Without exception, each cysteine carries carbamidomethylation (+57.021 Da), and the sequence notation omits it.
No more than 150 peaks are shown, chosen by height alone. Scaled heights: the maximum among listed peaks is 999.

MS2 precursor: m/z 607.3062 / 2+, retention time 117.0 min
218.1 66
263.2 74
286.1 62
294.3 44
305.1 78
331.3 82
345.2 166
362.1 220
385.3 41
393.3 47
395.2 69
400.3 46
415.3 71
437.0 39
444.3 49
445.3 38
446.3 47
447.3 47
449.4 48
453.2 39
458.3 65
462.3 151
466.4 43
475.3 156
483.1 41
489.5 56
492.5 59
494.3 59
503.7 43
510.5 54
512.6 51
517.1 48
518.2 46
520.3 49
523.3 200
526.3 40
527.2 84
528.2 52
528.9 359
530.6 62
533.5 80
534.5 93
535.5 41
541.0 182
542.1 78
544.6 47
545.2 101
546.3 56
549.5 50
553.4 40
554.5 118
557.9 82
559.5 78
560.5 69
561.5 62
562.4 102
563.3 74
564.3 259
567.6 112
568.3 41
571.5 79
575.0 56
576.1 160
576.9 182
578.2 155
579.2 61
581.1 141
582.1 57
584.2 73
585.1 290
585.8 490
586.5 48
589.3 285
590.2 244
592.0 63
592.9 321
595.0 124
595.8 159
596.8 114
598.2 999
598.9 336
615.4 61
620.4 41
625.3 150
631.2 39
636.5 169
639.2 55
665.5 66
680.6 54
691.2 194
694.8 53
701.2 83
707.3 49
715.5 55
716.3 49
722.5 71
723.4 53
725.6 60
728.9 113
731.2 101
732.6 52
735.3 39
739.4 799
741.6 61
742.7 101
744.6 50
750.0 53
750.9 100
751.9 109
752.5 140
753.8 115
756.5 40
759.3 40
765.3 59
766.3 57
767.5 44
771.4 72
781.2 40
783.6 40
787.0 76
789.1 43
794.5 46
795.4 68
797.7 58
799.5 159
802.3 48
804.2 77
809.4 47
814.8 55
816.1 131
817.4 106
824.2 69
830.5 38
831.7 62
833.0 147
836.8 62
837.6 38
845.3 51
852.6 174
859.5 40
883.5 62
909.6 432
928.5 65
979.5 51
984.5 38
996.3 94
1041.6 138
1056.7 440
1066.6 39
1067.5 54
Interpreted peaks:
| m/z | ion |
|---|---|
| 331.3 | y3 +LAK |
| 462.3 | y4 +M |
| 625.3 | y5 +Y |
| 739.4 | y6 +N |
| 852.6 | y7 +I |
| 909.6 | y8 +G |
| 1056.7 | y9 +F |
| 528.9 | y9++ |
| 305.1 | b2 +[+43.0058]-NF |
| 362.1 | b3 +G |
| 475.3 | b4 +I |
| 589.3 | b5 +N |
| 752.5 | b6 +Y |
| 883.5 | b7 +M |
| 1067.5 | b9 +LA |
| 345.2 | b3-NH3 |
| 458.3 | b4-NH3 |
| 735.3 | b6-NH3 |
| 979.5 | b8-NH3 |
| 598.2 | p-H2O++ |
Putative IDs:
1) [+43.0058]-NFGINYMLAK: high
Error: +1.4 ppm
Explained intensity: 31%
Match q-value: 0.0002
From protein: Tyrosine--tRNA ligase 1 (tyrS1, P22326)
Residues: 143-152
Species: Bacillus subtilis
Measured neutral mass: 1212.598 Da
Order not shown by the fragments: L8-A9

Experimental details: Derived from Bacillus subtilis subsp. subtilis str. 168. Sample details: strain: 168 trp+; material: cells; extract: Lys-C digest; method: LTQ Orbitrap Elite, CID. The method of fragmentation was CID. Expect fragment mass errors of up to 0.5 m/z.